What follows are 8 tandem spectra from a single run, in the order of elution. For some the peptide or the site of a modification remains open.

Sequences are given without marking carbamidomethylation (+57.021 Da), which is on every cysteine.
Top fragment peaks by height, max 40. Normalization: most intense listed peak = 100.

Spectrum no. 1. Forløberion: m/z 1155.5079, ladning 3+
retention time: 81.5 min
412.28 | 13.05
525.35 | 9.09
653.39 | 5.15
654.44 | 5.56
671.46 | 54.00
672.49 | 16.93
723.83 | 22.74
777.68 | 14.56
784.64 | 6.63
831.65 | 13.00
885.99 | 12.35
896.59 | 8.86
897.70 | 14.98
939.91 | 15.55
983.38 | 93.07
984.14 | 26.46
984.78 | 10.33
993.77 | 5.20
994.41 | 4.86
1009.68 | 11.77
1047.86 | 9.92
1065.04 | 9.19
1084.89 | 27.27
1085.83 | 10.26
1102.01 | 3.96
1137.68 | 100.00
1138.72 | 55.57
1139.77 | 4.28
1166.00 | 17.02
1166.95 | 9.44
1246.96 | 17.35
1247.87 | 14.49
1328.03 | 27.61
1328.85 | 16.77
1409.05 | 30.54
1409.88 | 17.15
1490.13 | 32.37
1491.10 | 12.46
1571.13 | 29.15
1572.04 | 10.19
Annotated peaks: no assignments
Proposed peptide: unassigned

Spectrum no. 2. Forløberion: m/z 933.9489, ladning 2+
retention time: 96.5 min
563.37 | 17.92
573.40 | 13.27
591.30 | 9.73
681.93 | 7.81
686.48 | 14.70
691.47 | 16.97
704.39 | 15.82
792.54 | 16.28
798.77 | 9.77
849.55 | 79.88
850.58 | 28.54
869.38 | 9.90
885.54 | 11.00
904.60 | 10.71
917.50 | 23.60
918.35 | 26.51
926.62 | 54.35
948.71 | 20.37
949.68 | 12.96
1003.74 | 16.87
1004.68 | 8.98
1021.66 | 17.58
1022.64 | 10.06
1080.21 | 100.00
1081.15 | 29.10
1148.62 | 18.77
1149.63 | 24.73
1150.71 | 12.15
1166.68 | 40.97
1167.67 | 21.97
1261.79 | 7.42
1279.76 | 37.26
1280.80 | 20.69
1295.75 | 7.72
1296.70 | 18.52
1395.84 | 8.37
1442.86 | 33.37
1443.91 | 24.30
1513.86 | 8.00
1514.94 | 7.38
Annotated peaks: 1148.62 -> a10; 691.47 -> y6; 704.39 -> b6; 686.48 -> b6-H2O; 573.40 -> b5
Proposed peptide: CLSLVMDDEIESEAKK
Conf.: low
Next best: none found

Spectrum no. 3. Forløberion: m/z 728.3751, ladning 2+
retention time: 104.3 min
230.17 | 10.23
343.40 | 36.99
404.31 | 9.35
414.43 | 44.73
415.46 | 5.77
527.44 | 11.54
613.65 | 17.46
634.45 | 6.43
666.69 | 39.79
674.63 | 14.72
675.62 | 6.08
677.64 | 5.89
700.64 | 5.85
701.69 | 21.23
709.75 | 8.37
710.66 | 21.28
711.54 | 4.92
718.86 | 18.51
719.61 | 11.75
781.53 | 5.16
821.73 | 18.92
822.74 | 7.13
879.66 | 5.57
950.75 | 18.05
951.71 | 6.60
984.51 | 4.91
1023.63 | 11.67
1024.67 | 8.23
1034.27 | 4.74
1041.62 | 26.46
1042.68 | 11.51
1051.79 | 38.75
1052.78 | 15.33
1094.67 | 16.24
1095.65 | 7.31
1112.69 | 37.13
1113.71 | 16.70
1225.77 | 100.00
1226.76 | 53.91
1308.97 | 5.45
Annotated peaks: no assignments
Proposed peptide: unassigned

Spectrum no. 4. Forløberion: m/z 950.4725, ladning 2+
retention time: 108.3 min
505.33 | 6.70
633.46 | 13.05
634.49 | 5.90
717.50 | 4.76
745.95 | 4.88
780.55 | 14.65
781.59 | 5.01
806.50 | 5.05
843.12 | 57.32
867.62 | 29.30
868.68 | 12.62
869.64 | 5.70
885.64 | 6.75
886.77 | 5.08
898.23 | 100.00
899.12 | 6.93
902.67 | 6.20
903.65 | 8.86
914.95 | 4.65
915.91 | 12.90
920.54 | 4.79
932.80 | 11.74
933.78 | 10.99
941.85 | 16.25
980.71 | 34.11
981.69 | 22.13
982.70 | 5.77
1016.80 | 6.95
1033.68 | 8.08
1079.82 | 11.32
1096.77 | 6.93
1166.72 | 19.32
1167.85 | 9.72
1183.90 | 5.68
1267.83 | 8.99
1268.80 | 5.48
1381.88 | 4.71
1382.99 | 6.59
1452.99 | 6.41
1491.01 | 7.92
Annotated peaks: 980.71 -> y8; 867.62 -> y7; 981.69 -> y8 13C; 1166.72 -> y10; 941.85 -> p-H2O++; 780.55 -> y6; 633.46 -> b6 or y5; 868.68 -> y7 13C; 1079.82 -> y9; 1167.85 -> y10 13C; 1267.83 -> y11 or b12; 903.65 -> b9-NH3; 1033.68 -> b10; 1016.80 -> b10-NH3; 505.33 -> y4; 1452.99 -> y13; 902.67 -> b9-H2O; 781.59 -> y6 13C; 920.54 -> b9; 717.50 -> b7-NH3; 1381.88 -> y12
Proposed peptide: LGYNANTSVLSFQAVCR
Conf.: high
Next best: none found
PTMs: only the fixed ones | Precursor mass error: -0.2 ppm | Explained intensity: 48%

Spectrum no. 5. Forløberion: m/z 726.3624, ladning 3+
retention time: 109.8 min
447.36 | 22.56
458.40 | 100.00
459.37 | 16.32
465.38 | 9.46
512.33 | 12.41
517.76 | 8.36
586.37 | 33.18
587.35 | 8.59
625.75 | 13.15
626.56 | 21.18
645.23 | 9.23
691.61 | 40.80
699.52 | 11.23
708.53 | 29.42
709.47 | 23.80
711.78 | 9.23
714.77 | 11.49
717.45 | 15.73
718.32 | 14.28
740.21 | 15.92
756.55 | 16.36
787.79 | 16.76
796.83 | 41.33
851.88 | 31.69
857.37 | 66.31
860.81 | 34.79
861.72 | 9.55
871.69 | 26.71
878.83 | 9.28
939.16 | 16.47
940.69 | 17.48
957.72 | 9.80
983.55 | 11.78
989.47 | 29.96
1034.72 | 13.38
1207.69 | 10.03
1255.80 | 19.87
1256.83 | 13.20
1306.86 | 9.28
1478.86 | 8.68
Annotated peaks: 458.40 -> y4; 857.37 -> y17++; 796.83 -> b16++; 860.81 -> b17++; 586.37 -> y5; 851.88 -> b17-H2O++; 989.47 -> y19++; 871.69 -> y8; 447.36 -> b4-H2O; 787.79 -> b16-H2O++; 756.55 -> y7; 459.37 -> y4 13C; 740.21 -> b15++; 512.33 -> b10++; 699.52 -> y6; 1207.69 -> b12; 465.38 -> b4; 1306.86 -> b13; 645.23 -> b13-H2O++; 711.78 -> b14++; 1478.86 -> b15; 587.35 -> y5 13C
Proposed peptide: SLTYPGDTTSALVDGLQPGER
Conf.: fairly high
Next best: none found
PTMs: none | Precursor mass error: +0.3 ppm | Explained intensity: 64%

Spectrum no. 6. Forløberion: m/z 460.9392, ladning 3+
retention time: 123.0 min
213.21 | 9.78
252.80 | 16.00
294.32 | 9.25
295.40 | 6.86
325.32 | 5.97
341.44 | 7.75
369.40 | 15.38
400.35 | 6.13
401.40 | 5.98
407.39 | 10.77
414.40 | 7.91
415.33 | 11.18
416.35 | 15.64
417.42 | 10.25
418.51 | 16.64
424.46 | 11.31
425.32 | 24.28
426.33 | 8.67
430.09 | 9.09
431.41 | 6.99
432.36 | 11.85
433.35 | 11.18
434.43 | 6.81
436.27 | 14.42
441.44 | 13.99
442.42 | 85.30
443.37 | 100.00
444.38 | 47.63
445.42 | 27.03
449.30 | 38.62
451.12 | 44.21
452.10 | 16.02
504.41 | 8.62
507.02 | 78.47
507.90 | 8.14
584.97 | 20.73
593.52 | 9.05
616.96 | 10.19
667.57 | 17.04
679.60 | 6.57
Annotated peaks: 442.42 -> b9-H2O++; 507.02 -> y8++; 451.12 -> b9++; 584.97 -> y10++; 369.40 -> b4; 213.21 -> b2; 593.52 -> y4
Proposed peptide: VLGVPPPQIFWK
Conf.: fairly high
Next best: none found
PTMs: none | Precursor mass error: -0.6 ppm | Explained intensity: 33%

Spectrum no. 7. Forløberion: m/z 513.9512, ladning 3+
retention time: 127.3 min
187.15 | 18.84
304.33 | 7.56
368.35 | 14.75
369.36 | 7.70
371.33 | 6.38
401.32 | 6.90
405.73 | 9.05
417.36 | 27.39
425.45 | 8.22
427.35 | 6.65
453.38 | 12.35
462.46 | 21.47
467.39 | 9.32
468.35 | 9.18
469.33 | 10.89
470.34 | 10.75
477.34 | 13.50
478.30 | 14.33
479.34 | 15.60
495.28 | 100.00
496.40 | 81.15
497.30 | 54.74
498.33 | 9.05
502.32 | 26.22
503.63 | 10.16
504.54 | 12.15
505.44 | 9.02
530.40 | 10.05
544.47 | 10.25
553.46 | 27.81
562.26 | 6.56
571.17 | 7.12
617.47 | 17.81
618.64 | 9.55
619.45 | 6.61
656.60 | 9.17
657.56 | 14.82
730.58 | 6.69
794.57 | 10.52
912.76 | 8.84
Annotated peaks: 553.46 -> b12-H2O++; 417.36 -> y3; 462.46 -> b10++; 617.47 -> y5; 453.38 -> b10-H2O++; 530.40 -> y4; 618.64 -> y5 13C; 405.73 -> b9++; 304.33 -> y2; 730.58 -> y6
Proposed peptide: EEAAGPALALSLIER
Conf.: fairly high
Next best: none found
PTMs: none | Precursor mass error: +0.9 ppm | Explained intensity: 22%

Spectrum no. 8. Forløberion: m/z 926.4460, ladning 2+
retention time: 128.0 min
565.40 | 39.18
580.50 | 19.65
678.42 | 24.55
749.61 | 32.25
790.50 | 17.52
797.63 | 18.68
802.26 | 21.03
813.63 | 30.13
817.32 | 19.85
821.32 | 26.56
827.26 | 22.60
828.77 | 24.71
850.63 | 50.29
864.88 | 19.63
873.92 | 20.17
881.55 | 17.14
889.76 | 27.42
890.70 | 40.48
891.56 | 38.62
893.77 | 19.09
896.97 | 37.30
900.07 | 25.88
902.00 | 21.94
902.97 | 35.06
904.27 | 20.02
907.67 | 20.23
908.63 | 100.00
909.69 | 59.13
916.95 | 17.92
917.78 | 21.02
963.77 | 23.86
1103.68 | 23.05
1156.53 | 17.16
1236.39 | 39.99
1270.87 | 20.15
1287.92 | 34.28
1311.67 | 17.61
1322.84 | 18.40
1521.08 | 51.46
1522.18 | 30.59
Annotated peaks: 850.63 -> y7; 565.40 -> y4; 1287.92 -> b11; 749.61 -> y6; 889.76 -> b7; 678.42 -> y5; 963.77 -> y8; 1103.68 -> b9; 917.78 -> p-H2O++; 1270.87 -> b11-NH3
Proposed peptide: MQQLEQMLTALDQM(ox)R
Conf.: fairly high
Next best: none found
PTMs: oxidation on M14 | Precursor mass error: +4.6 ppm | Explained intensity: 25%

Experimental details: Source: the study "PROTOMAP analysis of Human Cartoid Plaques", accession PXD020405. The biological material was derived from Homo sapiens. Recorded for this sample: material: carotid atherosclerotic plaque tissue; clinical group: carotid atherosclerosis; method: SDS-PAGE in-gel tryptic digest, label-free LC-MS/MS; fraction: gel band 6. Protein digestion was performed with trypsin. Acquired with CID fragmentation. The fragment scans are low resolution (about ±0.5 m/z).